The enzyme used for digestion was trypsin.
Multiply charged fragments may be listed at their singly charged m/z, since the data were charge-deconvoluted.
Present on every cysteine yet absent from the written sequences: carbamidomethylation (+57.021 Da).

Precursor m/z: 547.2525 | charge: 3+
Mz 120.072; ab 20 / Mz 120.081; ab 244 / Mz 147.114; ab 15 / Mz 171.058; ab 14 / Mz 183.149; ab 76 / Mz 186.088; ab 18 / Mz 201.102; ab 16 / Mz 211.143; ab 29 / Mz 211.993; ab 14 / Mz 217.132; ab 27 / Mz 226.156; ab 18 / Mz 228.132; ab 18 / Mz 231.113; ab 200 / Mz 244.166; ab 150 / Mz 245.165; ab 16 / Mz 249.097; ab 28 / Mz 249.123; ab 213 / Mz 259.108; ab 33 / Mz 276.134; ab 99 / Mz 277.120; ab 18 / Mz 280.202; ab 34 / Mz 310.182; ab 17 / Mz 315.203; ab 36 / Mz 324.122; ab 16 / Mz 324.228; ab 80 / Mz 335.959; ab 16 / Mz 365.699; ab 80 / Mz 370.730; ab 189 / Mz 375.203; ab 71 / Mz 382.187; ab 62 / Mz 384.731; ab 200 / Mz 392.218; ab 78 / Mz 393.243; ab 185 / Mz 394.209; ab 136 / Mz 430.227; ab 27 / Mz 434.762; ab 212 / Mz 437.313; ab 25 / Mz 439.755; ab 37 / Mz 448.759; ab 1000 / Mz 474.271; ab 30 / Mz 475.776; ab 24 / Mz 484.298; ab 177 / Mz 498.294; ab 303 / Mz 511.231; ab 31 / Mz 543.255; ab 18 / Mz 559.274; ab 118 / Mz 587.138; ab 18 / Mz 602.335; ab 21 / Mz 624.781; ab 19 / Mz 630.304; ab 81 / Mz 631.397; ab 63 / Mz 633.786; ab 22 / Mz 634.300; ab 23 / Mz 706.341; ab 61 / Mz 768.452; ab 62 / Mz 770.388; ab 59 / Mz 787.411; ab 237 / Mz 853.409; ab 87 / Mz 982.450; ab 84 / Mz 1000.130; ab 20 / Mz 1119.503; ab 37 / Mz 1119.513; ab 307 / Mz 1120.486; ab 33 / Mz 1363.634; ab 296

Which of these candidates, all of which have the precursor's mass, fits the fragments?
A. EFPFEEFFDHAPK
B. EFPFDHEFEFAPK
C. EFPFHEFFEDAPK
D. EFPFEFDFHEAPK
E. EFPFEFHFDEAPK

The answer is C. The b and y ion matches total 7 for A, 7 for B, 12 for C, 7 for D and 9 for E.

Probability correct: 99%
Annotation: 1119.513 is y9 | 1363.634 is y11 | 120.081 is immonium F | 249.123 is a2 | 244.166 is y2 | 559.274 is y5 | 853.409 is y7 | 982.450 is y8 | 382.187 is PFH internal | 706.341 is y6 | 315.203 is y3 | 259.108 is b2-H2O | 511.231 is PFHE internal | 430.227 is y4 | 633.786 is y10^2 | 624.781 is y10-H2O^2 | 277.120 is b2 | 226.156 is y2-H2O | 147.114 is y1